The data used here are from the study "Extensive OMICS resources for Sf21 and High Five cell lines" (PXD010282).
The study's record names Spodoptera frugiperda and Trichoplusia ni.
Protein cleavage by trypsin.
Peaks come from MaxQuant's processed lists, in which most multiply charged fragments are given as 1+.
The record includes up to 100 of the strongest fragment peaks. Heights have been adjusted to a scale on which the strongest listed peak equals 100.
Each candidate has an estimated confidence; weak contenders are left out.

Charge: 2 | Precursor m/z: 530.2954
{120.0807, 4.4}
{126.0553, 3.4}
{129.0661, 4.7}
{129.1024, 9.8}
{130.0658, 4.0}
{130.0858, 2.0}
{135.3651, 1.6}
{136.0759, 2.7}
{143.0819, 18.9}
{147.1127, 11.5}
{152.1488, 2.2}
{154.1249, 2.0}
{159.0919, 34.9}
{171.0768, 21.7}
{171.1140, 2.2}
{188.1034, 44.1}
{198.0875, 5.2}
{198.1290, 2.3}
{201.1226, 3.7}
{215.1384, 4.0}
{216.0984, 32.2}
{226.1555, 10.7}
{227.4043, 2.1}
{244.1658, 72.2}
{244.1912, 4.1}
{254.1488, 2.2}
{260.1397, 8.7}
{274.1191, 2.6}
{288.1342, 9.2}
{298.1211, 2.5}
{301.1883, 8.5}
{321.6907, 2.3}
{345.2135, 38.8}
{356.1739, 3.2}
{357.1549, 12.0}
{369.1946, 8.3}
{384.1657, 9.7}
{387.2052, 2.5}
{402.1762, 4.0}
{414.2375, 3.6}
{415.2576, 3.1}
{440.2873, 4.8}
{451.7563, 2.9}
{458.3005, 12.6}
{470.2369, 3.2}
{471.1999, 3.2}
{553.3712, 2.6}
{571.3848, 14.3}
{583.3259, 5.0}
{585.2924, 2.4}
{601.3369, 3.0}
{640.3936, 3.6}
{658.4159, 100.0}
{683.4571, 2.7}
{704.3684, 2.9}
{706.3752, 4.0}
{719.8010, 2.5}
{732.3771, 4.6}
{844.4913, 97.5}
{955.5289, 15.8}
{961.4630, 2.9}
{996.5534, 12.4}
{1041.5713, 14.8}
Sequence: NTWSILTPK (confidence 0.99)
Explained intensity: 75%
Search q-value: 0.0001
From protein: Kelch domain-containing protein 10 homolog (LOC113491712, A0A7E5V8P5)
Location: 241-249
Peaks accounted for:
- y_6, 658.4159
- y_7, 844.4913
- y_2, 244.1658
- a_2, 188.1034
- y_3, 345.2135
- imm. W, 159.0919
- b_2, 216.0984
- y_5, 571.3848
- y_4, 458.3005
- y_1, 147.1127
- y_2-H2O, 226.1555
- y_1-H2O, 129.1024
- b_3-H2O, 384.1657
- internal-TW, 288.1342
- internal-TW-CO, 260.1397
- internal-WSI-H2O, 369.1946
- b_2-H2O, 198.0875
- y_4-H2O, 440.2873
- internal-LT, 215.1384
- b_3, 402.1762
- internal-SI, 201.1226
- y_6-H2O, 640.3936
- y_7-NH3 2+, 414.2375
- b_4-H2O, 471.1999
- internal-SILT, 415.2576
- internal-WS, 274.1191
- y_5-H2O, 553.3712
- internal-WSI, 387.2052
- y_1-NH3, 130.0858